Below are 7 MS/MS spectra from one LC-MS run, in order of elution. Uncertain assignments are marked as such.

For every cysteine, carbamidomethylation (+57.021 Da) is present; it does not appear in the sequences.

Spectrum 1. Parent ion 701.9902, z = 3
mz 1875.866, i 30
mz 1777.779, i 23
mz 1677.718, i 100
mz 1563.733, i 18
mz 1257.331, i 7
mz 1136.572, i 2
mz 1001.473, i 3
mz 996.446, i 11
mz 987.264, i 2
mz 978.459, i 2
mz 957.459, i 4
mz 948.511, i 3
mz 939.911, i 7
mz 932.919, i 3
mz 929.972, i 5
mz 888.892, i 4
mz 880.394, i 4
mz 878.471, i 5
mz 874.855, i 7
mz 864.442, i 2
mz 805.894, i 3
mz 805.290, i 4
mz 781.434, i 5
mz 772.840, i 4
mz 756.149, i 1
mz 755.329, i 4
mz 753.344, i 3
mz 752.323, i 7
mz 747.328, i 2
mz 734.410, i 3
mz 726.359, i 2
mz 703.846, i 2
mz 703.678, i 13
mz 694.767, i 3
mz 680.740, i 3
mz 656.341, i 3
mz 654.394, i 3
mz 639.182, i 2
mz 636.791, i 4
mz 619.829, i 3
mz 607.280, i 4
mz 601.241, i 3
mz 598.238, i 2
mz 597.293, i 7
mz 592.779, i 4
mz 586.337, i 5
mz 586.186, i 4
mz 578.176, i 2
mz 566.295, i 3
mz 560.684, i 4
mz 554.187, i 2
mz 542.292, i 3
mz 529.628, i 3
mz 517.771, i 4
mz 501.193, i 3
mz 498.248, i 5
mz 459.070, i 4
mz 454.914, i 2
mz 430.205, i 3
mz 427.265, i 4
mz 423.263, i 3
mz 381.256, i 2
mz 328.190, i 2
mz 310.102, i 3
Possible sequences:
1) IDVVDGPNDEGEMFERPGK	0.60
Fragment assignments:
mz 1875.866, i 30, annotation y17
mz 1777.779, i 23, annotation ?
mz 1677.718, i 100, annotation y15
mz 1563.733, i 18, annotation ?
mz 1257.331, i 7, annotation ?
mz 1136.572, i 2, annotation ?
mz 1001.473, i 3, annotation ?
mz 996.446, i 11, annotation ?
mz 987.264, i 2, annotation ?
mz 978.459, i 2, annotation ?
mz 957.459, i 4, annotation ?
mz 948.511, i 3, annotation ?
mz 939.911, i 7, annotation ?
mz 932.919, i 3, annotation ?
mz 929.972, i 5, annotation ?
mz 888.892, i 4, annotation y16²⁺
mz 880.394, i 4, annotation y16-NH3²⁺
mz 878.471, i 5, annotation ?
mz 874.855, i 7, annotation ?
mz 864.442, i 2, annotation y7
mz 805.894, i 3, annotation ?
mz 805.290, i 4, annotation ?
mz 781.434, i 5, annotation ?
mz 772.840, i 4, annotation y14-H2O²⁺
mz 756.149, i 1, annotation ?
mz 755.329, i 4, annotation ?
mz 753.344, i 3, annotation y13²⁺
mz 752.323, i 7, annotation ?
mz 747.328, i 2, annotation ?
mz 734.410, i 3, annotation ?
mz 726.359, i 2, annotation ?
mz 703.846, i 2, annotation ?
mz 703.678, i 13, annotation ?
mz 694.767, i 3, annotation ?
mz 680.740, i 3, annotation ?
mz 656.341, i 3, annotation ?
mz 654.394, i 3, annotation ?
mz 639.182, i 2, annotation ?
mz 636.791, i 4, annotation ?
mz 619.829, i 3, annotation ?
mz 607.280, i 4, annotation ?
mz 601.241, i 3, annotation ?
mz 598.238, i 2, annotation ?
mz 597.293, i 7, annotation ?
mz 592.779, i 4, annotation ?
mz 586.337, i 5, annotation y5
mz 586.186, i 4, annotation ?
mz 578.176, i 2, annotation ?
mz 566.295, i 3, annotation ?
mz 560.684, i 4, annotation ?
mz 554.187, i 2, annotation ?
mz 542.292, i 3, annotation b5
mz 529.628, i 3, annotation ?
mz 517.771, i 4, annotation ?
mz 501.193, i 3, annotation ?
mz 498.248, i 5, annotation ?
mz 459.070, i 4, annotation ?
mz 454.914, i 2, annotation ?
mz 430.205, i 3, annotation ?
mz 427.265, i 4, annotation b4
mz 423.263, i 3, annotation ?
mz 381.256, i 2, annotation ?
mz 328.190, i 2, annotation b3
mz 310.102, i 3, annotation ?

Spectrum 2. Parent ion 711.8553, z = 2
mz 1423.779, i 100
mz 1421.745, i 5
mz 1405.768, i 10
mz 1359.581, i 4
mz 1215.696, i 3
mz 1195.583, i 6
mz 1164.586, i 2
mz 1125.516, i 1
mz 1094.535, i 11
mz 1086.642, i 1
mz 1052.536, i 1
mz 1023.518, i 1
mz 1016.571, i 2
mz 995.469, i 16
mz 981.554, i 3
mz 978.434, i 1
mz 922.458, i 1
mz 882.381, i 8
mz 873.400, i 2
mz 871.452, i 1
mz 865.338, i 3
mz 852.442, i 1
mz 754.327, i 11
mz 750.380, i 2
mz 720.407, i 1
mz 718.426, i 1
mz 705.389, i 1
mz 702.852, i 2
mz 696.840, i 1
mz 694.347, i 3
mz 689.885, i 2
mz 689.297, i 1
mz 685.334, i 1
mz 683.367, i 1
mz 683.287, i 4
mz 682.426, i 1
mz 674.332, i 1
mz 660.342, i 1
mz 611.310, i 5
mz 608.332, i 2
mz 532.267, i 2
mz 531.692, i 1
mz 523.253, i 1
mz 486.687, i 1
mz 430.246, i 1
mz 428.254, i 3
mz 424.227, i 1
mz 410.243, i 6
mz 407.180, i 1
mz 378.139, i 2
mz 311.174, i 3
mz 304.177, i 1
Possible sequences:
1) NLTVLQACN[Deamidated]NFK	0.55
2) NLTVLQACNN[Deamidated]FK	0.40
Fragment assignments (first sequence):
mz 1423.779, i 100, annotation ?
mz 1421.745, i 5, annotation ?
mz 1405.768, i 10, annotation ?
mz 1359.581, i 4, annotation ?
mz 1215.696, i 3, annotation ?
mz 1195.583, i 6, annotation y10
mz 1164.586, i 2, annotation ?
mz 1125.516, i 1, annotation ?
mz 1094.535, i 11, annotation y9
mz 1086.642, i 1, annotation ?
mz 1052.536, i 1, annotation ?
mz 1023.518, i 1, annotation ?
mz 1016.571, i 2, annotation ?
mz 995.469, i 16, annotation y8
mz 981.554, i 3, annotation ?
mz 978.434, i 1, annotation y8-NH3
mz 922.458, i 1, annotation ?
mz 882.381, i 8, annotation y7
mz 873.400, i 2, annotation ?
mz 871.452, i 1, annotation ?
mz 865.338, i 3, annotation ?
mz 852.442, i 1, annotation ?
mz 754.327, i 11, annotation y6
mz 750.380, i 2, annotation ?
mz 720.407, i 1, annotation ?
mz 718.426, i 1, annotation ?
mz 705.389, i 1, annotation ?
mz 702.852, i 2, annotation parent-H2O²⁺
mz 696.840, i 1, annotation ?
mz 694.347, i 3, annotation ?
mz 689.885, i 2, annotation ?
mz 689.297, i 1, annotation ?
mz 685.334, i 1, annotation ?
mz 683.367, i 1, annotation ?
mz 683.287, i 4, annotation y5
mz 682.426, i 1, annotation ?
mz 674.332, i 1, annotation ?
mz 660.342, i 1, annotation ?
mz 611.310, i 5, annotation ?
mz 608.332, i 2, annotation ?
mz 532.267, i 2, annotation ?
mz 531.692, i 1, annotation ?
mz 523.253, i 1, annotation y4
mz 486.687, i 1, annotation ?
mz 430.246, i 1, annotation ?
mz 428.254, i 3, annotation b4
mz 424.227, i 1, annotation ?
mz 410.243, i 6, annotation b4-H2O
mz 407.180, i 1, annotation ?
mz 378.139, i 2, annotation ?
mz 311.174, i 3, annotation b3-H2O
mz 304.177, i 1, annotation ?

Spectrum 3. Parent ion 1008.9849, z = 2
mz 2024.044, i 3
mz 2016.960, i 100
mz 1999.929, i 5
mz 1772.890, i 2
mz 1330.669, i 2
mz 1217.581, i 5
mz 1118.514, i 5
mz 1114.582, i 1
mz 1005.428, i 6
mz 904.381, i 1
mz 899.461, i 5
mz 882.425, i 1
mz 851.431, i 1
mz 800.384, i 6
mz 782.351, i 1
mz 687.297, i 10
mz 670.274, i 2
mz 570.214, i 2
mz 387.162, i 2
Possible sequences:
1) DEAASNVIVLTNDDFEHK	0.90
Modified residues: none | Calculated mass: 2015.9436 Da | Precursor error: +5.8 ppm | Cleavage: one end was not made by the enzyme
Fragment assignments:
mz 2024.044, i 3, annotation ?
mz 2016.960, i 100, annotation parent
mz 1999.929, i 5, annotation ?
mz 1772.890, i 2, annotation y16
mz 1330.669, i 2, annotation y11
mz 1217.581, i 5, annotation y10
mz 1118.514, i 5, annotation y9
mz 1114.582, i 1, annotation ?
mz 1005.428, i 6, annotation y8
mz 904.381, i 1, annotation y7
mz 899.461, i 5, annotation b9
mz 882.425, i 1, annotation b9-NH3
mz 851.431, i 1, annotation y15²⁺
mz 800.384, i 6, annotation b8
mz 782.351, i 1, annotation ?
mz 687.297, i 10, annotation b7
mz 670.274, i 2, annotation b7-NH3
mz 570.214, i 2, annotation b6-H2O
mz 387.162, i 2, annotation ?

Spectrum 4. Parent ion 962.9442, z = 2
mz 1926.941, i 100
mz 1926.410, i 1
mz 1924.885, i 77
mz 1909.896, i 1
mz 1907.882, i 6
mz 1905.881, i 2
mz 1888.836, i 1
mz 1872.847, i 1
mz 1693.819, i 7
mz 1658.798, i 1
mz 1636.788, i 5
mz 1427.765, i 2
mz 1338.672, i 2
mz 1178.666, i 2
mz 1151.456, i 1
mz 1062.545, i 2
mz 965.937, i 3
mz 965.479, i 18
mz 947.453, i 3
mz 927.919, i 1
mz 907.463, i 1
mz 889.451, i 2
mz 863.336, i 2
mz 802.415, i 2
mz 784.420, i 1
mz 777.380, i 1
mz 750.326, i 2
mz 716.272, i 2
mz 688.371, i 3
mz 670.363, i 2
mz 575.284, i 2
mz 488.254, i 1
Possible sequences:
1) ACGPNSEFVGTEE[Methyl]CLLK	0.20
2) ACGPNSEFVGTE[Methyl]ECLLK	0.20
Fragment assignments (first sequence):
mz 1926.941, i 100, annotation ?
mz 1926.410, i 1, annotation ?
mz 1924.885, i 77, annotation parent
mz 1909.896, i 1, annotation ?
mz 1907.882, i 6, annotation ?
mz 1905.881, i 2, annotation ?
mz 1888.836, i 1, annotation ?
mz 1872.847, i 1, annotation ?
mz 1693.819, i 7, annotation y15
mz 1658.798, i 1, annotation ?
mz 1636.788, i 5, annotation y14
mz 1427.765, i 2, annotation ?
mz 1338.672, i 2, annotation y11
mz 1178.666, i 2, annotation ?
mz 1151.456, i 1, annotation ?
mz 1062.545, i 2, annotation y9
mz 965.937, i 3, annotation ?
mz 965.479, i 18, annotation ?
mz 947.453, i 3, annotation ?
mz 927.919, i 1, annotation ?
mz 907.463, i 1, annotation ?
mz 889.451, i 2, annotation y7-NH3
mz 863.336, i 2, annotation b8
mz 802.415, i 2, annotation ?
mz 784.420, i 1, annotation ?
mz 777.380, i 1, annotation ?
mz 750.326, i 2, annotation ?
mz 716.272, i 2, annotation b7
mz 688.371, i 3, annotation ?
mz 670.363, i 2, annotation ?
mz 575.284, i 2, annotation ?
mz 488.254, i 1, annotation ?

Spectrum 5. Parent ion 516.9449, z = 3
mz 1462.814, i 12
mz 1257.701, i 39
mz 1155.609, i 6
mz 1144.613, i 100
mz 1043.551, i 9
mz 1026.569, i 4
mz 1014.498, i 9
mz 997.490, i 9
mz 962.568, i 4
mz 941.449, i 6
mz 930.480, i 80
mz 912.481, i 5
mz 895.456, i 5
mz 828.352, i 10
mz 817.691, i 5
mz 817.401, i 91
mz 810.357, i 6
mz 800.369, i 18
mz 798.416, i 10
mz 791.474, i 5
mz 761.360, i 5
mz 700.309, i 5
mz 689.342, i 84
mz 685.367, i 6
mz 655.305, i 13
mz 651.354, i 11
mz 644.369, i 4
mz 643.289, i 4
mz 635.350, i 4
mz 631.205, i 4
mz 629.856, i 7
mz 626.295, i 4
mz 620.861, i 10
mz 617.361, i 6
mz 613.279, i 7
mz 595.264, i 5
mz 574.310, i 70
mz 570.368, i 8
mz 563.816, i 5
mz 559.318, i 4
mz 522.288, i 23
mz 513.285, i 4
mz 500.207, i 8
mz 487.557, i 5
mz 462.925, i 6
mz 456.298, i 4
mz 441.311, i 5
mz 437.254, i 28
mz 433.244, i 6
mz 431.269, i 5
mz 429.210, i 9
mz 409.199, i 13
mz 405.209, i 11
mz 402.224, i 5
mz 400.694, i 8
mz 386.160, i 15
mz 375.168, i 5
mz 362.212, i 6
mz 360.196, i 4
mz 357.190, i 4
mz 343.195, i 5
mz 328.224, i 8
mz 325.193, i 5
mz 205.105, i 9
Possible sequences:
1) SGFITLLQN[Deamidated]HYVR	0.99
Modified residues: deamidation on N9 | Calculated mass: 1547.8096 Da | Precursor error: +2.1 ppm
Fragment assignments:
mz 1462.814, i 12, annotation ?
mz 1257.701, i 39, annotation y10
mz 1155.609, i 6, annotation ?
mz 1144.613, i 100, annotation y9
mz 1043.551, i 9, annotation y8
mz 1026.569, i 4, annotation ?
mz 1014.498, i 9, annotation ?
mz 997.490, i 9, annotation ?
mz 962.568, i 4, annotation ?
mz 941.449, i 6, annotation ?
mz 930.480, i 80, annotation y7
mz 912.481, i 5, annotation ?
mz 895.456, i 5, annotation ?
mz 828.352, i 10, annotation ?
mz 817.691, i 5, annotation ?
mz 817.401, i 91, annotation y6
mz 810.357, i 6, annotation ?
mz 800.369, i 18, annotation y6-NH3
mz 798.416, i 10, annotation ?
mz 791.474, i 5, annotation ?
mz 761.360, i 5, annotation ?
mz 700.309, i 5, annotation ?
mz 689.342, i 84, annotation y5
mz 685.367, i 6, annotation ?
mz 655.305, i 13, annotation ?
mz 651.354, i 11, annotation ?
mz 644.369, i 4, annotation ?
mz 643.289, i 4, annotation ?
mz 635.350, i 4, annotation ?
mz 631.205, i 4, annotation ?
mz 629.856, i 7, annotation ?
mz 626.295, i 4, annotation ?
mz 620.861, i 10, annotation ?
mz 617.361, i 6, annotation ?
mz 613.279, i 7, annotation ?
mz 595.264, i 5, annotation ?
mz 574.310, i 70, annotation y4
mz 570.368, i 8, annotation ?
mz 563.816, i 5, annotation ?
mz 559.318, i 4, annotation ?
mz 522.288, i 23, annotation y8²⁺
mz 513.285, i 4, annotation ?
mz 500.207, i 8, annotation ?
mz 487.557, i 5, annotation ?
mz 462.925, i 6, annotation ?
mz 456.298, i 4, annotation ?
mz 441.311, i 5, annotation ITLL internal
mz 437.254, i 28, annotation y3
mz 433.244, i 6, annotation ?
mz 431.269, i 5, annotation ?
mz 429.210, i 9, annotation ?
mz 409.199, i 13, annotation y6²⁺
mz 405.209, i 11, annotation b4
mz 402.224, i 5, annotation ?
mz 400.694, i 8, annotation y6-NH3²⁺
mz 386.160, i 15, annotation ?
mz 375.168, i 5, annotation ?
mz 362.212, i 6, annotation ?
mz 360.196, i 4, annotation ?
mz 357.190, i 4, annotation ?
mz 343.195, i 5, annotation ?
mz 328.224, i 8, annotation ITL internal
mz 325.193, i 5, annotation ?
mz 205.105, i 9, annotation ?

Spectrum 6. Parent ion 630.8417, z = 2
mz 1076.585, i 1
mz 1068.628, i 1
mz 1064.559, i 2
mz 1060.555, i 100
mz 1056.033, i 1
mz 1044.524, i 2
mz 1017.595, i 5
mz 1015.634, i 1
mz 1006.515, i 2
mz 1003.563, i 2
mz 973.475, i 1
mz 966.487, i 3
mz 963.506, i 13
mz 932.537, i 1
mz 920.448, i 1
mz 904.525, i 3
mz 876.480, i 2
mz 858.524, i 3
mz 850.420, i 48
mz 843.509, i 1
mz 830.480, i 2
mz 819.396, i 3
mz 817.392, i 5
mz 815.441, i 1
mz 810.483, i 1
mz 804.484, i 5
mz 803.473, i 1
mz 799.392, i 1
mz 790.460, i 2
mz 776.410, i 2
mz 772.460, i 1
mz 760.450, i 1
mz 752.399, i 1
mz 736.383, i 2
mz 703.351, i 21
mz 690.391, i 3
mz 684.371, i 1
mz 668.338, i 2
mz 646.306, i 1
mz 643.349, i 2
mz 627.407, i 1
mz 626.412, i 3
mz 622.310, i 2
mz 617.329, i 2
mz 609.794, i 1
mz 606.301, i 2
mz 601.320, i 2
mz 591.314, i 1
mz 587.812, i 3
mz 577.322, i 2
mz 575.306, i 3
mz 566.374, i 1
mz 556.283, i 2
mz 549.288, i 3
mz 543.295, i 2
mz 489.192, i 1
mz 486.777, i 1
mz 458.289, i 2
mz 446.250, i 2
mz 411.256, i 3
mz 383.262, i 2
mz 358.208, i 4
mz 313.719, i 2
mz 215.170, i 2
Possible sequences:
1) SLPLFGAEMAPK	0.65
Fragment assignments:
mz 1076.585, i 1, annotation ?
mz 1068.628, i 1, annotation ?
mz 1064.559, i 2, annotation ?
mz 1060.555, i 100, annotation y10
mz 1056.033, i 1, annotation ?
mz 1044.524, i 2, annotation ?
mz 1017.595, i 5, annotation ?
mz 1015.634, i 1, annotation ?
mz 1006.515, i 2, annotation ?
mz 1003.563, i 2, annotation ?
mz 973.475, i 1, annotation ?
mz 966.487, i 3, annotation ?
mz 963.506, i 13, annotation y9
mz 932.537, i 1, annotation ?
mz 920.448, i 1, annotation ?
mz 904.525, i 3, annotation ?
mz 876.480, i 2, annotation ?
mz 858.524, i 3, annotation ?
mz 850.420, i 48, annotation y8
mz 843.509, i 1, annotation ?
mz 830.480, i 2, annotation ?
mz 819.396, i 3, annotation ?
mz 817.392, i 5, annotation ?
mz 815.441, i 1, annotation b8
mz 810.483, i 1, annotation ?
mz 804.484, i 5, annotation ?
mz 803.473, i 1, annotation ?
mz 799.392, i 1, annotation ?
mz 790.460, i 2, annotation ?
mz 776.410, i 2, annotation ?
mz 772.460, i 1, annotation ?
mz 760.450, i 1, annotation ?
mz 752.399, i 1, annotation ?
mz 736.383, i 2, annotation ?
mz 703.351, i 21, annotation y7
mz 690.391, i 3, annotation ?
mz 684.371, i 1, annotation ?
mz 668.338, i 2, annotation ?
mz 646.306, i 1, annotation ?
mz 643.349, i 2, annotation ?
mz 627.407, i 1, annotation ?
mz 626.412, i 3, annotation ?
mz 622.310, i 2, annotation ?
mz 617.329, i 2, annotation ?
mz 609.794, i 1, annotation ?
mz 606.301, i 2, annotation ?
mz 601.320, i 2, annotation ?
mz 591.314, i 1, annotation ?
mz 587.812, i 3, annotation ?
mz 577.322, i 2, annotation ?
mz 575.306, i 3, annotation ?
mz 566.374, i 1, annotation ?
mz 556.283, i 2, annotation ?
mz 549.288, i 3, annotation ?
mz 543.295, i 2, annotation ?
mz 489.192, i 1, annotation ?
mz 486.777, i 1, annotation ?
mz 458.289, i 2, annotation ?
mz 446.250, i 2, annotation y4
mz 411.256, i 3, annotation b4
mz 383.262, i 2, annotation ?
mz 358.208, i 4, annotation ?
mz 313.719, i 2, annotation ?
mz 215.170, i 2, annotation ?

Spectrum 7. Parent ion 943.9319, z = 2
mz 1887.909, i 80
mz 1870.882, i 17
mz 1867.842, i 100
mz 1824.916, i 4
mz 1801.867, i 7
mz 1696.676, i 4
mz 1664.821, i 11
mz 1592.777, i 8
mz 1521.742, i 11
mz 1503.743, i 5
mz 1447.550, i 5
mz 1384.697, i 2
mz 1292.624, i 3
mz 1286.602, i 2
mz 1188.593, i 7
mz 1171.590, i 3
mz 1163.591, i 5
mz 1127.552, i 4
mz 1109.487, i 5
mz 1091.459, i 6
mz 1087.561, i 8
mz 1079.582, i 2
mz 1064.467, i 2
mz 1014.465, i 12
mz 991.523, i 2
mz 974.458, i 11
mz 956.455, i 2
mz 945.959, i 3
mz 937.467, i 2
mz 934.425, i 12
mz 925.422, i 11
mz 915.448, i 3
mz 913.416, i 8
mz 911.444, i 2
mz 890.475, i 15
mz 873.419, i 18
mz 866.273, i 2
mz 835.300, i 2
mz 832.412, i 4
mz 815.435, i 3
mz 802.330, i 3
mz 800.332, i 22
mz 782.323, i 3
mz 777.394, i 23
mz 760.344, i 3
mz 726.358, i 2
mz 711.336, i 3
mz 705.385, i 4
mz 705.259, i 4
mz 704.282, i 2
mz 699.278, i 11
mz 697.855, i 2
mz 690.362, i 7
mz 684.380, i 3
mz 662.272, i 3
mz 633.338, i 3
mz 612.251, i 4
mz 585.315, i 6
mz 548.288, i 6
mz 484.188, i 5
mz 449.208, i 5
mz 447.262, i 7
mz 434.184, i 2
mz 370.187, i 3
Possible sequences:
1) TCTAPTQITLTSQFSCA	0.90
Modified residues: only the fixed ones | Calculated mass: 1885.8550 Da | Precursor error: -3.0 ppm | Cleavage: one end was not made by the enzyme
Fragment assignments:
mz 1887.909, i 80, annotation ?
mz 1870.882, i 17, annotation ?
mz 1867.842, i 100, annotation ?
mz 1824.916, i 4, annotation ?
mz 1801.867, i 7, annotation ?
mz 1696.676, i 4, annotation ?
mz 1664.821, i 11, annotation ?
mz 1592.777, i 8, annotation ?
mz 1521.742, i 11, annotation ?
mz 1503.743, i 5, annotation ?
mz 1447.550, i 5, annotation ?
mz 1384.697, i 2, annotation ?
mz 1292.624, i 3, annotation ?
mz 1286.602, i 2, annotation ?
mz 1188.593, i 7, annotation b11
mz 1171.590, i 3, annotation b11-NH3
mz 1163.591, i 5, annotation ?
mz 1127.552, i 4, annotation y10
mz 1109.487, i 5, annotation ?
mz 1091.459, i 6, annotation ?
mz 1087.561, i 8, annotation b10
mz 1079.582, i 2, annotation ?
mz 1064.467, i 2, annotation ?
mz 1014.465, i 12, annotation y9
mz 991.523, i 2, annotation ?
mz 974.458, i 11, annotation b9
mz 956.455, i 2, annotation b9-H2O
mz 945.959, i 3, annotation ?
mz 937.467, i 2, annotation ?
mz 934.425, i 12, annotation ?
mz 925.422, i 11, annotation ?
mz 915.448, i 3, annotation ?
mz 913.416, i 8, annotation y8
mz 911.444, i 2, annotation ?
mz 890.475, i 15, annotation ?
mz 873.419, i 18, annotation b8
mz 866.273, i 2, annotation ?
mz 835.300, i 2, annotation ?
mz 832.412, i 4, annotation ?
mz 815.435, i 3, annotation ?
mz 802.330, i 3, annotation ?
mz 800.332, i 22, annotation y7
mz 782.323, i 3, annotation y7-H2O
mz 777.394, i 23, annotation ?
mz 760.344, i 3, annotation b7
mz 726.358, i 2, annotation ?
mz 711.336, i 3, annotation ?
mz 705.385, i 4, annotation ?
mz 705.259, i 4, annotation ?
mz 704.282, i 2, annotation ?
mz 699.278, i 11, annotation y6
mz 697.855, i 2, annotation ?
mz 690.362, i 7, annotation ?
mz 684.380, i 3, annotation ?
mz 662.272, i 3, annotation ?
mz 633.338, i 3, annotation ?
mz 612.251, i 4, annotation y5
mz 585.315, i 6, annotation ?
mz 548.288, i 6, annotation ?
mz 484.188, i 5, annotation y4
mz 449.208, i 5, annotation ?
mz 447.262, i 7, annotation ?
mz 434.184, i 2, annotation ?
mz 370.187, i 3, annotation ?

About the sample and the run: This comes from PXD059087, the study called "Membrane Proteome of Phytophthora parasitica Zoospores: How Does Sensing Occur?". The specimen is from Phytophthora nicotianae. Sample conditions: material: zoospore flagella membrane fraction; time: zoospore stage; medium: V8 liquid medium, then 2% water agar for 7 days, zoospores released in water; extract: membrane-enriched (Mem-PER), SDS-PAGE gel band in-gel tryptic digest. Proteolysis was carried out with trypsin. MS used: timsTOF Pro.